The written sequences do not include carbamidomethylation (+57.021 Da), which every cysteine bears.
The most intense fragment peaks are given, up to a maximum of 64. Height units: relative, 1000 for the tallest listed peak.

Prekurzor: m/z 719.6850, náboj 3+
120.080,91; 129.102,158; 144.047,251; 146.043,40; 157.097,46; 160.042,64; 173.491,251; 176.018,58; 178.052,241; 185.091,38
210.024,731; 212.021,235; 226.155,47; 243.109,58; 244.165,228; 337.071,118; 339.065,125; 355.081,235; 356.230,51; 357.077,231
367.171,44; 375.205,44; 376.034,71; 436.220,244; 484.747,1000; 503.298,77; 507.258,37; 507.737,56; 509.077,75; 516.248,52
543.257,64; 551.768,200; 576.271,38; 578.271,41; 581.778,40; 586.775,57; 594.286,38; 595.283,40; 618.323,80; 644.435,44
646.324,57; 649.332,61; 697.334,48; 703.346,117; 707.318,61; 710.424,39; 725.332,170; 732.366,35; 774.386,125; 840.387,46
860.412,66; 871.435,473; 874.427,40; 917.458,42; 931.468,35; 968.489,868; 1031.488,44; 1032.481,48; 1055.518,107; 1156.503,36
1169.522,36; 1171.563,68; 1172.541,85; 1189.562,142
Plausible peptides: {"KNLFDNQGNASPPAGPSSMPK": 0.99}
Modifications: none
Theoretical neutral mass: 2156.0321 Da
Precursor error: +0.5 ppm
Share of listed intensity explained: 56%
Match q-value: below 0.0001
Source protein: FYN-binding protein 1 (Fyb1, O35601)
Location: 36-56
Fragment assignments:
244.165	y2
375.205	y3
646.324	y6
703.346	y7
774.386	y8
871.435	y9
436.220	y9 2+
968.489	y10
484.747	y10 2+
1055.518	y11
356.230	b3
503.298	b4
618.323	b5
732.366	b6
1031.488	b9
516.248	b9 2+
551.768	b10 2+
1189.562	b11
595.283	b11 2+
129.102	y1-H2O
226.155	y2-H2O
507.737	b9-NH3 2+
543.257	b10-NH3 2+
1172.541	b11-NH3
586.775	b11-NH3 2+
157.097	int. SP-CO
185.091	int. SP
243.109	int. NQ
507.258	int. PPAGPS
120.080	imm F

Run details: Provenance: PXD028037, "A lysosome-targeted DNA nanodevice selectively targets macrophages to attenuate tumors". The sample analysed here came from Mus musculus. Cleavage enzyme: trypsin. Mass spectrometer Orbitrap Fusion Lumos, fragmentation HCD.